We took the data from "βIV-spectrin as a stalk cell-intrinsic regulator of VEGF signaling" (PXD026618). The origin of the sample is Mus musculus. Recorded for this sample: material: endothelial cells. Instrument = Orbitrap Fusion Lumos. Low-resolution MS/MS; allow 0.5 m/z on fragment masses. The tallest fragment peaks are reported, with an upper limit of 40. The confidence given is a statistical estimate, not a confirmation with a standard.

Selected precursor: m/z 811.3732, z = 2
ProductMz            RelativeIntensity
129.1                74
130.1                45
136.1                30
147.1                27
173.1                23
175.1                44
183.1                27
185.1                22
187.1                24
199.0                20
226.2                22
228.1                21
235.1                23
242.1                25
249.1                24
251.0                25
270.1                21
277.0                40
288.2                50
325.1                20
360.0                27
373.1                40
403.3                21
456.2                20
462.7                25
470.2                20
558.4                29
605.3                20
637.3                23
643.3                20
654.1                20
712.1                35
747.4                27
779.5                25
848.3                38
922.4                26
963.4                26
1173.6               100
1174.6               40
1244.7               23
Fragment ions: y(1) (175.1) | y(6) (747.4) | y(7) (848.3) | y(8) (963.4) | y(10) (1173.6) | y(11) (1244.7) | b(2) (277.0) | y(5)-NH3 (643.3) | b(3)-H2O (360.0) | a(2) (249.1) | y(10) 13C (1174.6)
Assignment: M[+15.9949]ETAPIDTSNIEER
Certainty: 0.99
Next best: none found
PTMs: oxidation on M1 | Calculated monoisotopic mass: 1620.7301 Da | Error: +1.1 ppm | Explained intensity: 34% | Cleavages seen: 7 of 13 | Source protein: Exosome complex component RRP45 (Exosc9, Q9JHI7) | Protein positions: 298-311 | Taxon: Mus musculus | Precursor neutral mass: 1620.732 Da